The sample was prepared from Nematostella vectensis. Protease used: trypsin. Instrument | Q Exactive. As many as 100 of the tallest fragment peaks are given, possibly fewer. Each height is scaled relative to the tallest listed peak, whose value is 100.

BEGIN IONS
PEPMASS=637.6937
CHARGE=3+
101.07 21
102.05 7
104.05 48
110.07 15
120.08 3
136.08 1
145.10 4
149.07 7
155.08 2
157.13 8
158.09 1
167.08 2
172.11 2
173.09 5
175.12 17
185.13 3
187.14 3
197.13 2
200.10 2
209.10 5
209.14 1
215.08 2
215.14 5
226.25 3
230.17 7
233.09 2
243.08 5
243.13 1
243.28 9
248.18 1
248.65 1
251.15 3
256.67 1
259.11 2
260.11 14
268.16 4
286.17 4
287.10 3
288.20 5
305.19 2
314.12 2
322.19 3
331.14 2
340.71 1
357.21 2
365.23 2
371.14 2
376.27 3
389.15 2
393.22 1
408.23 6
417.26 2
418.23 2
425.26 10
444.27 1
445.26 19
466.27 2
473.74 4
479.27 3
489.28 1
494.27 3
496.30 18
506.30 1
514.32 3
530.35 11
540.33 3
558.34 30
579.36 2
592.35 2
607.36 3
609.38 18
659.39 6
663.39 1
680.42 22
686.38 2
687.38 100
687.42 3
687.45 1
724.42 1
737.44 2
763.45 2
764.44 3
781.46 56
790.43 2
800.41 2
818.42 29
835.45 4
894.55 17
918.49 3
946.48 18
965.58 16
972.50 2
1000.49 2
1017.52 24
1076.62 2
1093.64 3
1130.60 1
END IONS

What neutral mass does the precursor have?
Applying (m/z − 1.00728) × 3 yields 1910.059 Da.

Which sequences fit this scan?
(tmt)-NTIEMQAITALAHLR
Confidence: firm, 99%
Alternatives: n/a

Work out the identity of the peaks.
687.38: b_4; 781.46: y_7; 104.05: immonium M; 558.34: b_3; 818.42: b_5; 1017.52: b_7; 680.42: y_6; 101.07: immonium Q; 445.26: b_2; 609.38: y_5; 496.30: y_4; 946.48: b_6; 175.12: y_1; 894.55: y_8; 965.58: y_9; 110.07: immonium H; 260.11: internal MQ; 530.35: a_3; 425.26: y_3; 157.13: internal AI-CO; 102.05: immonium E; 230.17: intact tag; 408.23: y_3-NH3; 659.39: a_4; 288.20: y_2; 209.10: internal AH; 173.09: internal TA; 215.14: internal TI; 286.17: internal AIT; 145.10: internal TA-CO; 268.16: internal AIT-H2O; 251.15: internal HL; 322.19: internal LAH; 764.44: y_7-NH3; 185.13: internal AI; 540.33: b_3-H2O; 187.14: internal TI-CO; 479.27: y_4-NH3; 918.49: a_6; 1093.64: y_10; 197.13: internal TI-H2O; 371.14: internal EMQ-H2O; 305.19: y_5²⁺; 331.14: internal MQA; 389.15: internal EMQ; 417.26: a_2; 1076.62: y_10-NH3; 172.11: internal QA-CO; 357.21: internal AITA; 200.10: internal QA; 790.43: a_5; 155.08: internal TA-H2O; 592.35: y_5-NH3; 763.45: y_7-H2O; 1000.49: b_7-NH3; 800.41: b_5-H2O; 663.39: y_6-NH3; 248.65: y_4²⁺; 340.71: y_6²⁺; 393.22: internal ALAH; 158.09: y_1-NH3; 1130.60: b_8; 243.13: internal IE

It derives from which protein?
Nucleolar GTP-binding protein 1 (NEMVEDRAFT_v1g228024, A7RHM9), residues 234 to 248.